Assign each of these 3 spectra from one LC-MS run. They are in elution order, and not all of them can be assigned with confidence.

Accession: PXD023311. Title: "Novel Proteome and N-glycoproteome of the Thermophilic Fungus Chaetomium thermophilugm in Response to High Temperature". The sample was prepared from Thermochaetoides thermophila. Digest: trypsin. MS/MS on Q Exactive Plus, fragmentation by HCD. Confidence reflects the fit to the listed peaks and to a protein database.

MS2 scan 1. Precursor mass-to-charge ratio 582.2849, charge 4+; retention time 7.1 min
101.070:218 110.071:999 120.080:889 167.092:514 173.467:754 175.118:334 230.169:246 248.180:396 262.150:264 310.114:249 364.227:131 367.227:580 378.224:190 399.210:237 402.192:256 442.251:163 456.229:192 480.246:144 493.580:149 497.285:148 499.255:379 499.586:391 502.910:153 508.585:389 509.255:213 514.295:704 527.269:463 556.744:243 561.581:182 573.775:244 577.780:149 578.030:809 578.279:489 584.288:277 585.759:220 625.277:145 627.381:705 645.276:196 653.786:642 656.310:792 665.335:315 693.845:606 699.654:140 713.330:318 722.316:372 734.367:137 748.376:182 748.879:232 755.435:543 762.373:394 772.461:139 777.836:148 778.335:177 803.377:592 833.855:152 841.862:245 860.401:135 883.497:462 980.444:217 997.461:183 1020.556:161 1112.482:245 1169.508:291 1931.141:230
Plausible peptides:
- (tmt)-HFLQQHHGDH(cam)FEQHSR [70%]
- none of these [30%]
Ion assignments: y1 175.118; y2 262.150; y3 399.210; y4 527.269; y5 656.310; y6 803.377; y6^2 402.192; y7 997.461; y8 1112.482; y8^2 556.744; y9 1169.508; y10^2 653.786; y11^2 722.316; y15^2 980.444; b1 367.227; b2 514.295; b3 627.381; b4 755.435; b4^2 378.224; b5 883.497; b5^2 442.251; b6 1020.556; b9^2 665.335; b10^2 762.373; b10^3 508.585; y4-H2O 509.255; y10-NH3^2 645.276; y12-NH3^2 777.836; y13-NH3^2 841.862; prec-H2O^4 577.780; prec-NH3^4 578.030; internal DH(cam) 310.114; imm Q 101.070; imm H 110.071; imm F 120.080; tag ion 230.169; prec-NH3^4 M+1 578.279; y12-NH3^2 M+1 778.335

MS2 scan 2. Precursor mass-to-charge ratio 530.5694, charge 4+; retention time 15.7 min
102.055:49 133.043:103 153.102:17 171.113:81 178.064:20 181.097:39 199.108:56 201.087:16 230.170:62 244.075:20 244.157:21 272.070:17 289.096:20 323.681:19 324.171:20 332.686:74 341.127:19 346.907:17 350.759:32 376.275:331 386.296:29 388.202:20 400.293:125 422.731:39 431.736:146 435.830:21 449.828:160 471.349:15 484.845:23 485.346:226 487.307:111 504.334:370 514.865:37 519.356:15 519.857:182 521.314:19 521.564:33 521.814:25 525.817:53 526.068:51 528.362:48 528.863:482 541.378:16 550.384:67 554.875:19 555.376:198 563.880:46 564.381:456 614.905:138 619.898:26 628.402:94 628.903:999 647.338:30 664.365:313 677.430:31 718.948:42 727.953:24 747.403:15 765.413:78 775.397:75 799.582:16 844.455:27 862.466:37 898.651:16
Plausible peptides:
- (tmt)-K(tmt)LVVASAEPTC(cam)QK(tmt) selected as M+1 [99%]
Modifications: a TMT 6/10/11-plex tag on the N-terminus, a TMT 6/10/11-plex tag on K1, carbamidomethylation on C11 and a TMT 6/10/11-plex tag on K13 | Elemental formula: C85[13C]12H167N20[15N]3O26S | Protein match: Bys1 family protein (CTHT_0027570, G0S763) | Residues: 113-125
Ion assignments: y1 376.275; y2 504.334; y3 664.365; y3^2 332.686; y4 765.413; y5 862.466; y5^2 431.736; b2^2 350.759; b3 799.582; b3^2 400.293; b4 898.651; b4^2 449.828; b5^2 485.346; b6^2 528.863; b7^2 564.381; b8^2 628.903; b9^2 677.430; b10^2 727.953; y2-NH3 487.307; y2-NH3^2 244.157; y3-NH3 647.338; y3-NH3^2 324.171; y4-H2O 747.403; y5-H2O 844.455; y5-H2O^2 422.731; b6-H2O^2 519.857; b7-H2O^2 555.376; b8-H2O^2 619.898; b10-H2O^2 718.948; prec-H2O^4 525.817; prec-NH3^4 526.068; internal VA 171.113; internal PT-H2O 181.097; internal PT 199.108; internal AE 201.087; internal C(cam)Q 289.096; imm E 102.055; imm C(cam) 133.043; tag ion 230.170

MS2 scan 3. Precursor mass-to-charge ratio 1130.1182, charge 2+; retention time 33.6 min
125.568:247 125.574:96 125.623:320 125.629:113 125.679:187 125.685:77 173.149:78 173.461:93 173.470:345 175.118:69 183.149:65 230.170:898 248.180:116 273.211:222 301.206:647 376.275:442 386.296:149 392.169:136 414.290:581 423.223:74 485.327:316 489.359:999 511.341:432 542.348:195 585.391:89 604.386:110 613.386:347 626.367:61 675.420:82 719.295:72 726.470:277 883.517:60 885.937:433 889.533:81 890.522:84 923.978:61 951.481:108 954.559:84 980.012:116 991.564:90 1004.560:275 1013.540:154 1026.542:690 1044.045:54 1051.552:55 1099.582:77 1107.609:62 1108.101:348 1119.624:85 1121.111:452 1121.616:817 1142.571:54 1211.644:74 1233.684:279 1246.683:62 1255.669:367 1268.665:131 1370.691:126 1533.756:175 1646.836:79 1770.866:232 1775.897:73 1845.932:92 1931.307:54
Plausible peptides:
- (tmt)-AIAGALYDLETNTADLK(tmt) plus a sodium ion in place of a proton (+21.982 Da), site not determined [90%]
Protein match: 40S ribosomal protein S7 (CTHT_0021240, G0S8C4) | Residues: 25-41
Ion assignments: y1 376.275; y2 489.359; y3 604.386; y4 675.420; y7 991.564; y9 1255.669; y10 1370.691; y11 1533.756; y12 1646.836; y15 1845.932; y16^2 980.012; b1 301.206; b2 414.290; b3 485.327; b4 542.348; b5 613.386; b6 726.470; b7 889.533; b8 1004.560; b10 1268.665; b15 1770.866; a1 273.211; a2 386.296; a5 585.391; prec-H2O^2 1121.111; tag ion 230.170; prec-H2O^2 M+1 1121.616